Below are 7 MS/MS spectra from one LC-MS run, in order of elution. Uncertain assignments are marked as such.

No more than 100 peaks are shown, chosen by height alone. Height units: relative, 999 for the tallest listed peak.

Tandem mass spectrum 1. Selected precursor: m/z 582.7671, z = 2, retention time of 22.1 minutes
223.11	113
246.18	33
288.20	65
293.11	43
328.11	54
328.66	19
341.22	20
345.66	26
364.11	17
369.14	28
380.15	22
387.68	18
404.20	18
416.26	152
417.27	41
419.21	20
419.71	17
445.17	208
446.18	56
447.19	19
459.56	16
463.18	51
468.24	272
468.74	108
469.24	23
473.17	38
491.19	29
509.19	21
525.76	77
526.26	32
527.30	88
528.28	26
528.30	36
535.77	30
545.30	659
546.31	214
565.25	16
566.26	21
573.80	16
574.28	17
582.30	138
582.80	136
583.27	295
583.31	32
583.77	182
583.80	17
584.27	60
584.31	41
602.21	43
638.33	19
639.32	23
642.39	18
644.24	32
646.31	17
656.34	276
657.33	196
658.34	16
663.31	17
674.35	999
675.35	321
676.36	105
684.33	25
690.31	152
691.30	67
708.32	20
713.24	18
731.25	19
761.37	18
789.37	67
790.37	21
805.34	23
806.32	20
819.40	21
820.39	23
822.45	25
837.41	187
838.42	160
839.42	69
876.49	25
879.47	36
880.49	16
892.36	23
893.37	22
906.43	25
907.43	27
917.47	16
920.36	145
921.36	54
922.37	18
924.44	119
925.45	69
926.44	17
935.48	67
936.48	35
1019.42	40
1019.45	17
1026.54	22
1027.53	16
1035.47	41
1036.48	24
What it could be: {"EE[Dehydrated]SYEEQIR": "tentative", "E[Dehydrated]ESYEEQIR": "speculative"}
Localization is not certain.
Interpreted peaks, assuming the first: 288.20: y2, 293.11: internal YE, 328.11: b3, 380.15: internal SYE, 416.26: y3, 417.27: y3 isotope, 419.21: y6(2+), 463.18: a4, 473.17: b4-H2O, 491.19: b4, 509.19: internal SYEE, 527.30: y4-H2O, 528.28: y4-NH3, 528.30: y4-H2O isotope, 545.30: y4, 546.31: y4 isotope, 602.21: b5-H2O, 656.34: y5-H2O, 657.33: y5-NH3, 674.35: y5, 675.35: y5 isotope, 676.36: y5 2nd isotope, 731.25: b6-H2O, 819.40: y6-H2O, 820.39: y6-NH3, 837.41: y6, 838.42: y6 isotope, 839.42: y6 2nd isotope, 906.43: y7-H2O, 907.43: y7-NH3, 924.44: y7, 925.45: y7 isotope, 1035.47: y8, 1036.48: y8 isotope

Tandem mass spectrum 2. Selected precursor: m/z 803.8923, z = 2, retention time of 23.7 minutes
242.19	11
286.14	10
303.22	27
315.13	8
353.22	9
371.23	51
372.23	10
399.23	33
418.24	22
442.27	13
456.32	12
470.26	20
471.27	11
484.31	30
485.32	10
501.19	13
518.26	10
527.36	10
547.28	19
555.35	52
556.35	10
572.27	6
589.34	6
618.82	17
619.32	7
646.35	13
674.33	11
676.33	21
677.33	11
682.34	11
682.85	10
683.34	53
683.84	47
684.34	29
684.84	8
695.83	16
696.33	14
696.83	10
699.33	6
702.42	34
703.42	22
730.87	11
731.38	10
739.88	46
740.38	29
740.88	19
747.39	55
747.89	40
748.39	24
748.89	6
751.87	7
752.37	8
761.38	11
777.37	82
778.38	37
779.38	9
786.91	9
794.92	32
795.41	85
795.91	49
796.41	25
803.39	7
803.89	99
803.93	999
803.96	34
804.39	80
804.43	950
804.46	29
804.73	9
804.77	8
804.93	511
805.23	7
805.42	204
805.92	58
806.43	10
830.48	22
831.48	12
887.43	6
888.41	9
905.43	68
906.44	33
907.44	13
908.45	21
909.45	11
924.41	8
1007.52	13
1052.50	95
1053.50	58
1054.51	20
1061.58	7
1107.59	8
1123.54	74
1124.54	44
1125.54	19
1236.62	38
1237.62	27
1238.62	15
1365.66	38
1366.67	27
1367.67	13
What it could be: {"NEAGEVVFDKN[Deamidated]GQAK": "tentative"}
Interpreted peaks: 315.13: b3, 501.19: b5, 518.26: y5, 646.35: y6, 682.34: y13(2+), 682.85: y13(2+) isotope, 699.33: b7, 761.38: y7, 803.89: precursor(2+), 804.39: precursor(2+) isotope, 908.45: y8, 909.45: y8 isotope, 1007.52: y9

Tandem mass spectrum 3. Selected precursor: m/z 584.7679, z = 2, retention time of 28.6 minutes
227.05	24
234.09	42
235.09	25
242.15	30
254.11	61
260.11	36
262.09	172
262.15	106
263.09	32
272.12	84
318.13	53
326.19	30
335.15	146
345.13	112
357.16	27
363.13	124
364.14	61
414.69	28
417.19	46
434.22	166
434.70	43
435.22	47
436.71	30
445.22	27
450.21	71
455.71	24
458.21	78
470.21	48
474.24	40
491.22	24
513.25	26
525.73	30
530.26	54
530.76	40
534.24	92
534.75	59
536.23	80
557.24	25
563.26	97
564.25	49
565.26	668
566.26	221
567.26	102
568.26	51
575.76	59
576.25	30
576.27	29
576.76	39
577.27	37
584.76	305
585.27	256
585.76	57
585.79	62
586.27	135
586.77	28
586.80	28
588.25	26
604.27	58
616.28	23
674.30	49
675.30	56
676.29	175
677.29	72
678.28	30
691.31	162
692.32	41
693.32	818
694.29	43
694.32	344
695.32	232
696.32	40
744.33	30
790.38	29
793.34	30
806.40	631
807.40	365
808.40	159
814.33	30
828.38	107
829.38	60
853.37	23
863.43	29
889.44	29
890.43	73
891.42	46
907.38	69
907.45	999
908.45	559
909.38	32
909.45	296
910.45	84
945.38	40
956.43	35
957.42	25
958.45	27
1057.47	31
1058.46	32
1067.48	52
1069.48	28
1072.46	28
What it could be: {"SC[Propionamide]TLQMVC[Carbamidomethyl]R": "fair"}
Interpreted peaks: 234.09: a2, 242.15: internal LQ, 260.11: internal QM, 262.09: b2, 263.09: b2 isotope, 318.13: y2-NH3, 335.15: y2, 345.13: b3-H2O, 363.13: b3, 364.14: b3 isotope, 417.19: y3-NH3, 434.22: y3, 445.22: y7-H2O(2+), 458.21: b4-H2O, 474.24: internal TLQM, 565.26: y4, 566.26: y4 isotope, 575.76: precursor-H2O(2+), 584.76: precursor(2+), 585.27: precursor(2+) isotope, 585.76: precursor(2+) 2nd isotope, 604.27: b5, 676.29: y5-NH3, 677.29: y5-NH3 isotope, 693.32: y5, 694.32: y5 isotope, 806.40: y6, 807.40: y6 isotope, 808.40: y6 2nd isotope, 889.44: y7-H2O, 890.43: y7-NH3, 907.45: y7, 908.45: y7 isotope, 909.45: y7 2nd isotope, 910.45: y7 3rd isotope

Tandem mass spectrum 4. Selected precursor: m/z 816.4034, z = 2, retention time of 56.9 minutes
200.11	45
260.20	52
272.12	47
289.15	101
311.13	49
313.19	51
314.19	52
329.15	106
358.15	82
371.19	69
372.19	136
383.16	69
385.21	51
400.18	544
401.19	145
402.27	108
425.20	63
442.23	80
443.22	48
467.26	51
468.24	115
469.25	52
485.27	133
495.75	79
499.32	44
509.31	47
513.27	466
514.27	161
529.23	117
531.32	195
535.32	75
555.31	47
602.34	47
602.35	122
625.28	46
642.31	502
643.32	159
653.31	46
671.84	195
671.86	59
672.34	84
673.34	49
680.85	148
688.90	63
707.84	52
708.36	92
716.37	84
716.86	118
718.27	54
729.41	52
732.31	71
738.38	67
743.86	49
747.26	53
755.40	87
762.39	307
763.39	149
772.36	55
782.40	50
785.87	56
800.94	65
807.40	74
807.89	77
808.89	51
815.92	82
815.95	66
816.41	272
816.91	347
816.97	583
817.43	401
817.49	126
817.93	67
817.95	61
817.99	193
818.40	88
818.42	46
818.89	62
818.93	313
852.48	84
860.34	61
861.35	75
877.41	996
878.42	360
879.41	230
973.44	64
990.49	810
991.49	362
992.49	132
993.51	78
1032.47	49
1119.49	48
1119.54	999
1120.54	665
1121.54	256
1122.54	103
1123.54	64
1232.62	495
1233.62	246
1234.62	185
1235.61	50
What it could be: no peptide assigned

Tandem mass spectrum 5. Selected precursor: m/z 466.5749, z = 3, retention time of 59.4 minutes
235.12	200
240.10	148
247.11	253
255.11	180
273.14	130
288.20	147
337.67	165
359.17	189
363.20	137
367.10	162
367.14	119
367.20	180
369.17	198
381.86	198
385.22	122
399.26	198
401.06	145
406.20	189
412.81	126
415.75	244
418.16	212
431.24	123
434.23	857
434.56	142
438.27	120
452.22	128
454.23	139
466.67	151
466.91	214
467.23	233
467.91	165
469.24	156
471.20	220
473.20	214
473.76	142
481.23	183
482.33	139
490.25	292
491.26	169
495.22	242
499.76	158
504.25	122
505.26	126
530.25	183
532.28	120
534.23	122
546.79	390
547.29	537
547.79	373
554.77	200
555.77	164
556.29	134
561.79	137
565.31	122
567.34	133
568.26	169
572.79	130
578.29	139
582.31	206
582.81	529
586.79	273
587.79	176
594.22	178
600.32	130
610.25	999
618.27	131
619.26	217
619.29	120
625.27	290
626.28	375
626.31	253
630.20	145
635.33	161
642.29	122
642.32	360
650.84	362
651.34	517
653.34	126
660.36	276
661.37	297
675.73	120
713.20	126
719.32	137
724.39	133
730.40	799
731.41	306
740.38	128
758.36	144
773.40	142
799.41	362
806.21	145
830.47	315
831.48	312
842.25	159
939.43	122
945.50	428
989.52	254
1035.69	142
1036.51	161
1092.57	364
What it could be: {"PHAFDGLDRLEK": "firm"}
Interpreted peaks: 235.12: b2, 434.23: y11(3+), 546.79: y9(2+), 561.79: b10(2+), 568.26: b5, 582.31: y10(2+), 625.27: b6, 626.31: b11(2+), 642.32: y11-NH3(2+), 650.84: y11(2+), 651.34: y11(2+) isotope, 660.36: y5, 830.47: y7, 831.48: y7 isotope, 945.50: y8, 1092.57: y9

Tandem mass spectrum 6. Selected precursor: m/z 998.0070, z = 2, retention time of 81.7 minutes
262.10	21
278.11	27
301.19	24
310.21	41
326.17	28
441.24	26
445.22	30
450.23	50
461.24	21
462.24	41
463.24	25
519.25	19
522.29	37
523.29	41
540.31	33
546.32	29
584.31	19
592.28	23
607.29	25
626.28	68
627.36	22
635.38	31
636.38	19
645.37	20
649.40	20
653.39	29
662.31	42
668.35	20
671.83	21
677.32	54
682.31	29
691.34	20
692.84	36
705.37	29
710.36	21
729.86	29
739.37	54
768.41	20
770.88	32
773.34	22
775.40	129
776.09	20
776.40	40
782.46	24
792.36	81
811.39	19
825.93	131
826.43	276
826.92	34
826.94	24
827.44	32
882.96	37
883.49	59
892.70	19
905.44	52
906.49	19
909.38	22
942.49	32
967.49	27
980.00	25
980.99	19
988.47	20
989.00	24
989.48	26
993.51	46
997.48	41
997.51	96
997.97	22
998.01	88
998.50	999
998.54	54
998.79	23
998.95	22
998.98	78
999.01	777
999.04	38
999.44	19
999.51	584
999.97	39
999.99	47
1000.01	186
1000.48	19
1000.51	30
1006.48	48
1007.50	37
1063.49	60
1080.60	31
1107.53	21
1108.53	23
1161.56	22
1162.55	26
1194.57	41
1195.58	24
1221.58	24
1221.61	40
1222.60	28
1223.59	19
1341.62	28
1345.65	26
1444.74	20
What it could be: {"LFAEMLLLNQQAC[Carbamidomethyl]SSIR isolated at M+1": "speculative"}
Interpreted peaks: 461.24: b4, 592.28: b5, 705.37: b6, 989.00: precursor-NH3(2+), 997.51: precursor(2+), 998.01: precursor(2+) isotope, 1063.49: y9

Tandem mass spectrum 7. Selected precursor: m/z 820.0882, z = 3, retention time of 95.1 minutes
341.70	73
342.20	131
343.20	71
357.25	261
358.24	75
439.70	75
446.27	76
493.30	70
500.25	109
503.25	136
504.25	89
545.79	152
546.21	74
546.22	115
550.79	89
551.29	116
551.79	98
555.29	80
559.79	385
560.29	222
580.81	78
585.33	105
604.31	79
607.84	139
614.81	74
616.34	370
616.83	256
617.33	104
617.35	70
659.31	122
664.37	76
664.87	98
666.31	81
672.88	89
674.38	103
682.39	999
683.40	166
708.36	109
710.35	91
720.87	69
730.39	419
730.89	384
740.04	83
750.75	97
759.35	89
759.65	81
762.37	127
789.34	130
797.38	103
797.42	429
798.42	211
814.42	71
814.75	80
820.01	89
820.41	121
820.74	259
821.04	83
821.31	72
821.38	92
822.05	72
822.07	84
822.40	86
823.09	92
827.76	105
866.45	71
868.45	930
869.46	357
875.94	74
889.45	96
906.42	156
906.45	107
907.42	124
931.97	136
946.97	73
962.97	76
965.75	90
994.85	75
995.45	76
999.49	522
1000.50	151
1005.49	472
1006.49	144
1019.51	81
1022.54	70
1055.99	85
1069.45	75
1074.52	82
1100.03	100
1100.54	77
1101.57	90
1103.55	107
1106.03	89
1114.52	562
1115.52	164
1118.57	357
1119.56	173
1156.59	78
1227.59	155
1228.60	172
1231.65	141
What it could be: {"EKVN[Deamidated]DTAFVIIIDMADPNNPIK": "good"}
Interpreted peaks: 341.70: y6(2+), 342.20: internal IID, 357.25: y3, 500.25: y9(2+), 503.25: b9(2+), 550.79: b10-H2O(2+), 551.29: b10-H2O(2+) isotope, 551.79: b10-H2O(2+) 2nd isotope, 559.79: b10(2+), 560.29: b10(2+) isotope, 585.33: y5, 616.34: b11(2+), 616.83: b11(2+) isotope, 617.33: b11(2+) 2nd isotope, 664.37: b12-NH3(2+), 664.87: b12-NH3(2+) isotope, 682.39: y6, 730.39: b13(2+), 730.89: b13(2+) isotope, 759.35: b7, 797.42: y7, 798.42: y7 isotope, 814.42: precursor-NH3(3+), 868.45: y8, 869.46: y8 isotope, 906.42: b8, 907.42: b8 isotope, 999.49: y9, 1005.49: b9, 1006.49: b9 isotope, 1100.03: b20(2+), 1100.54: b20(2+) isotope, 1114.52: y10, 1115.52: y10 isotope, 1118.57: b10, 1227.59: y11, 1228.60: y11 isotope, 1231.65: b11

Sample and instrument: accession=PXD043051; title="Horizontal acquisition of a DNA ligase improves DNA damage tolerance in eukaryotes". organism=Adineta vaga. Recorded for this sample: material: whole animal soluble protein extract. The peptides result from digestion with trypsin. Source instrument: timsTOF Pro.